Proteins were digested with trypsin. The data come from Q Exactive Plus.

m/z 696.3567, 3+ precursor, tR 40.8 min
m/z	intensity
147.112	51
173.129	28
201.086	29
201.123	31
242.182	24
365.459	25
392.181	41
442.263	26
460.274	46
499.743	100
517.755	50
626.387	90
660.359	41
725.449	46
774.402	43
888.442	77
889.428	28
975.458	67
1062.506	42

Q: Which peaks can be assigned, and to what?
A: 147.11 y1 +K, 460.27 y4 +EAL, 660.36 y6 +AE, 774.40 y7 +N, 888.44 y8 +N, 975.46 y9 +S, 1062.51 y10 +S, 242.18 b2 +LK, 442.26 b4 +AE, 626.39 b6 +AL, 725.45 b7 +V, 201.09 internal AE

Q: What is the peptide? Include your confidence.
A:
#1 LKAEALVEGNSSNNAEEALK	secure, 99%